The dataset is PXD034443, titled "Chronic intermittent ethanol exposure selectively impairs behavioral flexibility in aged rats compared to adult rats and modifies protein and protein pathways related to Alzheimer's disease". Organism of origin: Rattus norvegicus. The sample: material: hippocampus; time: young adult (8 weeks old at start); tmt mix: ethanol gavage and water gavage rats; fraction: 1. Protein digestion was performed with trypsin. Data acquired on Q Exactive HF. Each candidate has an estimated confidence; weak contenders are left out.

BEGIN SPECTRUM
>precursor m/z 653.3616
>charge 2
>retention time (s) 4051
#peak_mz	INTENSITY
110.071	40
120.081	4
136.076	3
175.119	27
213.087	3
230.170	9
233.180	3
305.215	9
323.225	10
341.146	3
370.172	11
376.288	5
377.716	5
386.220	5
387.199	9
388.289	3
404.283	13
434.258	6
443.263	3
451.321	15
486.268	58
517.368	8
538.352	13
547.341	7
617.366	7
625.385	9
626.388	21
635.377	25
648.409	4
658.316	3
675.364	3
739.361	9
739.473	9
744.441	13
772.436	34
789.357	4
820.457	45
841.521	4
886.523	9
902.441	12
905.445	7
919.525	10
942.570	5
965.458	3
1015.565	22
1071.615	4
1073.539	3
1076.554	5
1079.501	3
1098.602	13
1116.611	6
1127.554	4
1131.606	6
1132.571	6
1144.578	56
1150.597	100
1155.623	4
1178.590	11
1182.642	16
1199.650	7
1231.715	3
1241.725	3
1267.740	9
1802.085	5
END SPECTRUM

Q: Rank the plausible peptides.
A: (tmtpro)-VLMGDVPDR (99%)

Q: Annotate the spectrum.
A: 175.119 [y(1)+] | 305.215 [intact tag] | 370.172 [y(3)-NH3+] | 376.288 [a(1)+] | 387.199 [y(3)+] | 404.283 [b(1)+] | 486.268 [y(4)+] | 517.368 [b(2)+] | 648.409 [b(3)+] | 658.316 [y(6)+] | 789.357 [y(7)+] | 820.457 [b(5)+] | 902.441 [y(8)+] | 919.525 [b(6)+] | 1131.606 [b(8)+]

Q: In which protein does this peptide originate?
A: Family with sequence similarity 98, member C (Fam98c, F1LQ27), residues 298 to 306.

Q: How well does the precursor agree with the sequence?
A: A theoretical m/z of 653.3614 puts the error at +0.3 ppm.

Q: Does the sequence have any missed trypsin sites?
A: None.

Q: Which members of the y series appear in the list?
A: y1, y3, y4, y6, y7 and y8.